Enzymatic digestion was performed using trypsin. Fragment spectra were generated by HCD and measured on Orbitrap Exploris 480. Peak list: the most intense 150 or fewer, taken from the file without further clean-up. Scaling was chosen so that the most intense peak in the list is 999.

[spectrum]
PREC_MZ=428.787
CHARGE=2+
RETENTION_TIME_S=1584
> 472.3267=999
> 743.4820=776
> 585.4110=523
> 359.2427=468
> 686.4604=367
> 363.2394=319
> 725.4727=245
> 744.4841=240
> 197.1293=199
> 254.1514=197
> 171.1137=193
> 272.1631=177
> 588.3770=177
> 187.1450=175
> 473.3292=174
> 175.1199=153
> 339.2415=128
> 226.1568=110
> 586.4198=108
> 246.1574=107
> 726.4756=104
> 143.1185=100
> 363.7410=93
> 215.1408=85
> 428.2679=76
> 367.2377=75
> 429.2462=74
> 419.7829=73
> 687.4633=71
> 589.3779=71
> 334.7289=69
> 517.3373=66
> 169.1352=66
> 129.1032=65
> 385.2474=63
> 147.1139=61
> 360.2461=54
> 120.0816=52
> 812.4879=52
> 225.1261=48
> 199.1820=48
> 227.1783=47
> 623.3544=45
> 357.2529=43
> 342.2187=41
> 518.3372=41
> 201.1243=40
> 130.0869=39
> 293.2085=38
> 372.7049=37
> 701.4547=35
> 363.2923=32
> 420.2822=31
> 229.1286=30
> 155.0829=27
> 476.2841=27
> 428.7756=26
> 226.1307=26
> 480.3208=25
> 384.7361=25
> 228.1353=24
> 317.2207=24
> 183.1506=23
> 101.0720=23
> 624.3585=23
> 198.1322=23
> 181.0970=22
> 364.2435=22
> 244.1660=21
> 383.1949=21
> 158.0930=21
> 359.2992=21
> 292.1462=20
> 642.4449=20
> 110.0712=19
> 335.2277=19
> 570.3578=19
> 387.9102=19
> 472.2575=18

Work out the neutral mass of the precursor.
In daltons, 855.559, from (m/z − 1.00728) × 2.

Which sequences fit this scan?
LGTLILAR, probability 99%

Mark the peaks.
143.1185 = a2; 158.0930 = y1-NH3; 171.1137 = b2; 175.1199 = y1; 187.1450 = internal-TL-CO; 197.1293 = internal-TL-H2O; 198.1322 = internal-TL-H2O 13C; 199.1820 = internal-LI-CO; 215.1408 = internal-TL; 227.1783 = internal-LI; 229.1286 = y2-NH3; 244.1660 = a3; 246.1574 = y2; 254.1514 = b3-H2O; 272.1631 = b3; 293.2085 = y5++; 334.7289 = y6-H2O++; 335.2277 = y6-H2O++ 13C; 342.2187 = y3-NH3; 357.2529 = a4; 359.2427 = y3; 360.2461 = y3 13C; 363.2394 = y7-H2O++; 363.7410 = y7-H2O++ 13C; 364.2435 = y7-H2O++ 13C2; 367.2377 = b4-H2O; 385.2474 = b4; 419.7829 = prec-H2O++; 420.2822 = prec-H2O++ 13C; 472.3267 = y4; 473.3292 = y4 13C; 480.3208 = b5-H2O; 585.4110 = y5; 586.4198 = y5 13C; 686.4604 = y6; 687.4633 = y6 13C; 725.4727 = y7-H2O; 726.4756 = y7-H2O 13C; 743.4820 = y7; 744.4841 = y7 13C

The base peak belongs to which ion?
m/z 472.3267 is assigned as y4, that is, the last 4 residues (ILAR), charge 1+.

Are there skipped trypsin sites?
No.